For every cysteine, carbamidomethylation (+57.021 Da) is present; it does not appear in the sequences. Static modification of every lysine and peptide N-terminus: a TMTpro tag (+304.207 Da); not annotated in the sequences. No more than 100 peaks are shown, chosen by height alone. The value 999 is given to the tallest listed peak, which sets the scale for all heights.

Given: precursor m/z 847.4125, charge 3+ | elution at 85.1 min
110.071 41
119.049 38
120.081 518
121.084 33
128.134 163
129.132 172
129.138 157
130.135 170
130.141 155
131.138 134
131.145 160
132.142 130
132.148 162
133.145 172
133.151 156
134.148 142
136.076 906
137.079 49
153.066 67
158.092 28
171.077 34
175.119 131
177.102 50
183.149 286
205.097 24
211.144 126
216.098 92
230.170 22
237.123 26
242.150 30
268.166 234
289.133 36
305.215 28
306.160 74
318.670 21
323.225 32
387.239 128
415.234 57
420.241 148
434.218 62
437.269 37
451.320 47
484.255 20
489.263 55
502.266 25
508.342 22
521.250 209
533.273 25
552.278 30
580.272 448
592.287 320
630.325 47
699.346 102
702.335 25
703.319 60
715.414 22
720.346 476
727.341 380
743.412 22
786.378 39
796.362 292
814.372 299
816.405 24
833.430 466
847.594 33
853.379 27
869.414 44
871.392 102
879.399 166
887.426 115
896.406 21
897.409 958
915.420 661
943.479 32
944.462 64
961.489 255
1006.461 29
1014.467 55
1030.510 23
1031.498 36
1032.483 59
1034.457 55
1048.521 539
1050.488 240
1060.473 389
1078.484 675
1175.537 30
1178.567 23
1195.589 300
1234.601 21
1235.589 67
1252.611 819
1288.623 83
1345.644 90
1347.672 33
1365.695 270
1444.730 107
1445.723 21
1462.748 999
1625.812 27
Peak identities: 120.081 immonium F; 121.084 immonium F M+1; 128.134 reporter; 129.132 reporter; 129.138 reporter; 130.135 reporter; 130.141 reporter; 131.138 reporter; 131.145 reporter; 132.142 reporter; 132.148 reporter; 133.145 reporter; 133.151 reporter; 134.148 reporter; 136.076 immonium Y; 137.079 immonium Y M+1; 158.092 y1-NH3; 175.119 y1; 177.102 internal GF-CO; 183.149 internal PL-CO; 205.097 internal GF; 211.144 internal PL; 216.098 internal SQ; 242.150 internal QL; 268.166 internal PLG; 289.133 y2-NH3; 305.215 whole tag; 306.160 y2; 415.234 internal PLGF; 420.241 b1; 434.218 y3; 502.266 internal PLGFS; 521.250 y4; 552.278 a2; 580.272 b2; 592.287 y5; 630.325 internal PLGFSQ; 699.346 a3; 702.335 y6-H2O; 703.319 y6-NH3; 720.346 y6; 727.341 b3; 786.378 a4; 796.362 b4-H2O; 814.372 b4; 816.405 y7-NH3; 833.430 y7; 887.426 a5; 897.409 b5-H2O; 915.420 b5; 943.479 y8-H2O; 944.462 y8-NH3; 961.489 y8; 1030.510 y9-H2O; 1031.498 y9-NH3; 1048.521 y9; 1050.488 a6; 1060.473 b6-H2O; 1078.484 b6; 1175.537 b7; 1178.567 y10-NH3; 1195.589 y10; 1234.601 y11-H2O; 1235.589 y11-NH3; 1252.611 y11; 1288.623 b8; 1345.644 b9; 1347.672 y12-H2O; 1365.695 y12; 1444.730 y13-H2O; 1445.723 y13-H2O M+1; 1462.748 y13; 1625.812 y14
Candidates, best first: {"DCFSTYPLGFSQLQASQMR": "99%"}
Intensity explained: 92%; Bonds covered: 18 of 18; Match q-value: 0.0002

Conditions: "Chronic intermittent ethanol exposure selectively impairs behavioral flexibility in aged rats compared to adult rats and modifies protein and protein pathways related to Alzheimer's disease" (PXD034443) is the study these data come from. Sampled organism(s): Rattus norvegicus. Sample conditions: material: hippocampus; time: aged (70 weeks old at start); tmt mix: ethanol gavage and water gavage rats; fraction: 8. Proteins were subjected to digestion with trypsin. Measured on Q Exactive HF.